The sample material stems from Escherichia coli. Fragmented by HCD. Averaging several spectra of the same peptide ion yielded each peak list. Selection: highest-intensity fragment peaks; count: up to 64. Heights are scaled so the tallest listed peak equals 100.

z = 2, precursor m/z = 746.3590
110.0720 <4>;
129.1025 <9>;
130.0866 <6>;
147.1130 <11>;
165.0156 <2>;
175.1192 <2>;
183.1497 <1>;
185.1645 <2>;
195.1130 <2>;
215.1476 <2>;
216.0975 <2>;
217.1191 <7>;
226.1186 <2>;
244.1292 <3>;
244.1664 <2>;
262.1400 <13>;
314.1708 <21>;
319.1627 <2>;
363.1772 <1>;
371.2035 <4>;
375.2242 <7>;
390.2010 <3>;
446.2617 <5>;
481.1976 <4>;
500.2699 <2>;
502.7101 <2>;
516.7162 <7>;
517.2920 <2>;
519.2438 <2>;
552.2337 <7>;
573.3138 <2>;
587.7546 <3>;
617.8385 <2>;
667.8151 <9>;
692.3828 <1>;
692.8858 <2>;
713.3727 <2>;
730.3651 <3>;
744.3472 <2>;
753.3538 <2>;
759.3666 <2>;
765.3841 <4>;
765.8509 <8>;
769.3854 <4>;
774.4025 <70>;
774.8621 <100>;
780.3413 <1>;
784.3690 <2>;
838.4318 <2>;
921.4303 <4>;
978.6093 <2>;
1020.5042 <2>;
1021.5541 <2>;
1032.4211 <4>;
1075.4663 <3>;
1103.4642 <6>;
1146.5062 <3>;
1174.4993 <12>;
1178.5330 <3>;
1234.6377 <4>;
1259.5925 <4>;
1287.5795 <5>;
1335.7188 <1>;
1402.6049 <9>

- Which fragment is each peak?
  147.1130 -> y1 +K, 262.1400 -> y2 +D, 375.2242 -> y3 +L, 446.2617 -> y4 +A, 371.2035 -> b3 +VDR, 769.3854 -> b7, 129.1025 -> y1-H2O, 130.0866 -> y1-NH3, 244.1292 -> y2-H2O, 500.2699 -> y5-NH3

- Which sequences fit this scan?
  #1 VDRPTAEC(diox)AAALDK, 99%

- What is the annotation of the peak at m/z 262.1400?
  m/z 262.1400 is identified as y2, representing the last 2 residues (DK), charge 1+.